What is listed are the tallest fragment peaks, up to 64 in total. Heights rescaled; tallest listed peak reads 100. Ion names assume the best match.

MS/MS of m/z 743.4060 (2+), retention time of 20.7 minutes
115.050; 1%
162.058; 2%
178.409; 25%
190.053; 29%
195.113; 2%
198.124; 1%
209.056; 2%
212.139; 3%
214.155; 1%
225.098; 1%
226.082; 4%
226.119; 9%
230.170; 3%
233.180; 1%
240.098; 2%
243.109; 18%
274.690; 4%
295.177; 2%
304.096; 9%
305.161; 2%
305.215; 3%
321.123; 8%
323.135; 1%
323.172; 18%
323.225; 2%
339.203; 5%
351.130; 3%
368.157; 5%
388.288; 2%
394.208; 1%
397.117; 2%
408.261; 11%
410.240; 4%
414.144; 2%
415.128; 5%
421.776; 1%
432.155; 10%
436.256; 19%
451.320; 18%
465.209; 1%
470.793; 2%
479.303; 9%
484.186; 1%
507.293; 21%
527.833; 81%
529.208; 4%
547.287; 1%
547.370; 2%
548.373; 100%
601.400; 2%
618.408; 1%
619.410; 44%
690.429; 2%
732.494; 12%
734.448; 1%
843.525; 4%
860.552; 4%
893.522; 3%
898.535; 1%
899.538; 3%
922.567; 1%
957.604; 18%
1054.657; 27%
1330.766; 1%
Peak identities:
451.320,y(1)
548.373,y(2)
619.410,y(3)
732.494,y(4)
860.552,y(5)
957.604,y(6)
479.303,y(6) 2+
1054.657,y(7)
527.833,y(7) 2+
190.053,b(1)
304.096,b(2)
432.155,b(3)
529.208,b(4)
601.400,y(3)-H2O
843.525,y(5)-NH3
470.793,y(6)-NH3 2+
240.098,b(2)-CH4SO
368.157,b(3)-CH4SO
414.144,b(3)-H2O
415.128,b(3)-NH3
465.209,b(4)-CH4SO
162.058,a(1)
195.113,internal PP
198.124,internal QP-CO
226.119,internal QP
243.109,internal NQ
323.172,internal QPP
339.203,internal PQI
410.240,internal PQIA
436.256,internal PPQI
507.293,internal PPQIA
305.215,intact tag
Best candidate: [Acetyl]-M[Oxidation]NQPPQIAPK[TMTpro], confident
Modified residues: acetylation on the N-terminus, oxidation on M1 and a TMTpro tag on K10
Monoisotopic mass: 1484.7982 Da
Intensity explained: 83%
Order not fixed by the main ion series: none

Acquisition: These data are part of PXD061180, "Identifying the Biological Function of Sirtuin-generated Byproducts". The sample was obtained from Homo sapiens. The sample: strain: HCT116; material: cell lysate; extract: soluble fraction after 48-58 °C heat gradient; multiplexed treatments: water control, O-acetyl-ADP-ribose, ADP-ribose, nicotinamide, NAD, AMP (1 mM each). Proteins were subjected to digestion with trypsin. The instrument in this experiment was Orbitrap Fusion Lumos; ions were fragmented by HCD.